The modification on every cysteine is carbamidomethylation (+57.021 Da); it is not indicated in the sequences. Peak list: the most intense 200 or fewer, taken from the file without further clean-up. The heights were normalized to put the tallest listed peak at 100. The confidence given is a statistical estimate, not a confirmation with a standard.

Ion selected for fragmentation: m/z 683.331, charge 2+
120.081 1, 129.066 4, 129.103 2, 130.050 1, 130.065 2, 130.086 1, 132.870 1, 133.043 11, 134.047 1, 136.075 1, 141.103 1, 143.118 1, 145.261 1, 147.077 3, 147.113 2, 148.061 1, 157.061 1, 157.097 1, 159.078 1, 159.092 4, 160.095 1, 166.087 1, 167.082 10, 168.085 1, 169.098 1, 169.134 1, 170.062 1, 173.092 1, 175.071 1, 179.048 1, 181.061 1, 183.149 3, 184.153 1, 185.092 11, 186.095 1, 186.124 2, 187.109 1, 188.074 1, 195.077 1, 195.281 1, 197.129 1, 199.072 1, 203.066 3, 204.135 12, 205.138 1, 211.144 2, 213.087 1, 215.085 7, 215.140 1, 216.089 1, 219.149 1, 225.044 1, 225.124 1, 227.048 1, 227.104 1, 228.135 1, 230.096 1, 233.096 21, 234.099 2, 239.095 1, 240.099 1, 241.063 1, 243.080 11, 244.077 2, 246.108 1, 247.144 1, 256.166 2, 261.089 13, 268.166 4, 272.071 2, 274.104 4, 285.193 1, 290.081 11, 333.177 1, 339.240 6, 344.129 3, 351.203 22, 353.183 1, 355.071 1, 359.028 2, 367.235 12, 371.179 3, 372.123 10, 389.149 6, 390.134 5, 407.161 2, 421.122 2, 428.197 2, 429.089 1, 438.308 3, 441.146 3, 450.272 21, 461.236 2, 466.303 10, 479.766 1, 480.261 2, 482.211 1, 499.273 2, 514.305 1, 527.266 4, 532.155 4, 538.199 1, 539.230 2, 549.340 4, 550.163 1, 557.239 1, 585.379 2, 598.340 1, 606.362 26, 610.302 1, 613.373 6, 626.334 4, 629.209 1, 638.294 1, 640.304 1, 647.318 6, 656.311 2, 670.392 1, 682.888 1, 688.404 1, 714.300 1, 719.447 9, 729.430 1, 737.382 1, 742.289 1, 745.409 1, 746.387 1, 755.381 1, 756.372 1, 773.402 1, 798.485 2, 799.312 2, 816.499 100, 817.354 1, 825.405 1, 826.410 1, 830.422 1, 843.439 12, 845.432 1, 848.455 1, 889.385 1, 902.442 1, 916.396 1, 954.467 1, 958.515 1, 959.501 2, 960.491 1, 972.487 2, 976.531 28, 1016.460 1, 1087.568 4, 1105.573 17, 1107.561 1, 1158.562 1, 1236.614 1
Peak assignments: 147.113 (y1), 204.135 (y2), 351.203 (y3), 450.272 (y4), 549.340 (y5), 606.362 (y6), 719.447 (y7), 816.499 (y8), 976.531 (y9), 1105.573 (y10), 1236.614 (y11), 261.089 (b2), 390.134 (b3), 550.163 (b4), 916.396 (b8), 129.103 (y1-H2O), 130.086 (y1-NH3), 186.124 (y2-H2O), 187.109 (y2-NH3), 959.501 (y9-NH3), 1087.568 (y10-H2O), 610.302 (y11-NH3(2+)), 243.080 (b2-H2O), 372.123 (b3-H2O), 532.155 (b4-H2O), 629.209 (b5-H2O), 742.289 (b6-H2O), 799.312 (b7-H2O), 233.096 (a2), 157.097 (internal GV), 183.149 (internal PL-CO), 211.144 (internal PL), 219.149 (internal VF-CO), 247.144 (internal VF), 256.166 (internal GVV), 268.166 (internal PLG), 272.071 (internal EC-H2O), 290.081 (internal EC), 367.235 (internal PLGV), 421.122 (internal MEC), 428.197 (internal CPLG), 466.303 (internal PLGVV), 613.373 (internal PLGVVF), 120.081 (F immonium), 133.043 (C(cam) immonium), 134.047 (C(cam) immonium+i), 184.153 (internal PL-CO+i), 205.138 (y2+i), 234.099 (a2+i)
Leading candidate: EMECPLGVVFGK [0.99]
Modified residues: only the fixed ones
Share of listed intensity explained: 71%
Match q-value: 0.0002
From protein: RING-type E3 ubiquitin transferase (LOC113492044, A0A7E5VA21)
Position in protein: 106-117
Measured neutral mass: 1364.647 Da

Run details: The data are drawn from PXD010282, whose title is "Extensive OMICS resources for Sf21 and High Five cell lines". The study covers Spodoptera frugiperda and Trichoplusia ni. Sample details: strain: High Five; material: cells; extract: tryptic peptides, high pH reversed-phase prefractionated; method: MaxQuant Andromeda peak list, HCD FTMS. Digestion of the proteins employed trypsin. Multiply charged fragments may be listed at their singly charged m/z, since the data were charge-deconvoluted.